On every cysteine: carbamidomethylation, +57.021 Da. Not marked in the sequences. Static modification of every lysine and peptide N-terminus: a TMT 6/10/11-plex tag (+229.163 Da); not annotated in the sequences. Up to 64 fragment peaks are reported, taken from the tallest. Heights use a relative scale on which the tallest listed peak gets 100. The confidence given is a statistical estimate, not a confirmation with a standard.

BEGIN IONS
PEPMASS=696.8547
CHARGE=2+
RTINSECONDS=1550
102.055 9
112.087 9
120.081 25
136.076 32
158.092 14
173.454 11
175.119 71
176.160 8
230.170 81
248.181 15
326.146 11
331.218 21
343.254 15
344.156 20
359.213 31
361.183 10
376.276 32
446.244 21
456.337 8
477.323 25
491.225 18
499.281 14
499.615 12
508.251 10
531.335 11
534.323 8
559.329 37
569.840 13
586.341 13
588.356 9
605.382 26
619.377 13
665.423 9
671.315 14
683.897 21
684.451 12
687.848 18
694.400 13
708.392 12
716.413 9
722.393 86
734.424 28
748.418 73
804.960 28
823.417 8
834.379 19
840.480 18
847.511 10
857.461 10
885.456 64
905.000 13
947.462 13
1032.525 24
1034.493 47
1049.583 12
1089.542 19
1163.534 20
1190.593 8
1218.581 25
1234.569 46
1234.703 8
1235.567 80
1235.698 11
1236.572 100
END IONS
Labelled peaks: 722.393 is b4, 230.170 is cleaved tag, 175.119 is y1, 885.456 is b5, 1034.493 is y8, 559.329 is b3, 136.076 is imm. Y, 359.213 is b1, 1218.581 is b8, 120.081 is imm. F, 1032.525 is b6, 446.244 is b2, 331.218 is a1, 344.156 is y3-NH3, 1089.542 is b7, 834.379 is y6, 687.848 is precursor-H2O++, 491.225 is y4-NH3, 158.092 is y1-NH3, 671.315 is y5, 694.400 is a4, 947.462 is y7, 531.335 is a3, 857.461 is a5, 361.183 is y3, 508.251 is y4, 102.055 is imm. E, 112.087 is imm. R-NH3, 1190.593 is a8
Sequences that fit:
1) ESLYYFGER - 0.99
Intensity explained: 51% | Cleavages seen: 8 of 8 | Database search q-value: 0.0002

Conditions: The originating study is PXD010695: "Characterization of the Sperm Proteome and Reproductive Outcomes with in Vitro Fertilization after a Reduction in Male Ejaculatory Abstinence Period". This sample is of Homo sapiens origin. Conditions of this sample: material: sperm from semen; clinical group: normal. For digestion, trypsin was used. Spectra were acquired by HCD fragmentation; the instrument was Orbitrap Fusion.